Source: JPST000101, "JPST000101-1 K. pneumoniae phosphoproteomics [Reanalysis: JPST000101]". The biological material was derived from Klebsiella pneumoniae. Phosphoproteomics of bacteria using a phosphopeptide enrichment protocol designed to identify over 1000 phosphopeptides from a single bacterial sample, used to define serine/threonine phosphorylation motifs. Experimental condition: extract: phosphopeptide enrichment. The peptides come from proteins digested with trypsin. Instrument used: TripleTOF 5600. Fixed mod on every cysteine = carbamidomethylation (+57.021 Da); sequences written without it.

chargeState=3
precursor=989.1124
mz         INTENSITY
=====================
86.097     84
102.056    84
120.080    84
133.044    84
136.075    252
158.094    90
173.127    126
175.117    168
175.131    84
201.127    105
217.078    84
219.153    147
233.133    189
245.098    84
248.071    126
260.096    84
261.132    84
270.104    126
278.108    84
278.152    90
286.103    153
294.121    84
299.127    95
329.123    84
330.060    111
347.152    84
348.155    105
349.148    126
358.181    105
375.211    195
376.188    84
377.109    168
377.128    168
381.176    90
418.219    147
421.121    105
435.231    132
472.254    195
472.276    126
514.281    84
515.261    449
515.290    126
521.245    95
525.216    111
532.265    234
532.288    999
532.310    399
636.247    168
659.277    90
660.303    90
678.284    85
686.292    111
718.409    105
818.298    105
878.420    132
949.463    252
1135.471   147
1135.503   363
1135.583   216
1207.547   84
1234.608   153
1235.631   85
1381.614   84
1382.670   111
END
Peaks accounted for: {"y1 +R": 175.117, "y3 +PY": 435.231, "y4 +P": 532.288, "y7 +CSV": 878.420, "y8 +A": 949.463, "y10 +GE": 1135.503, "y11 +V": 1234.608, "b2 +SC": 248.071, "b3 +E": 377.109, "y1-NH3": 158.094, "y4-H2O": 514.281, "y4-NH3": 515.261, "internal YNA": 349.148, "internal CEM": 421.121, "Imm-L/I": 86.097, "Imm-E": 102.056, "Imm-F": 120.080, "Imm-C(cam)": 133.044, "Imm-Y": 136.075}
Assignment: SCEMQSLATDYNALFVGEACSVPPYR (prob. 90%)
Molecular formula: C127H193N33O43S3; Precursor mass error: +2.1 ppm; Intensity explained: 41%; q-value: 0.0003; Precursor neutral mass: 2964.315 Da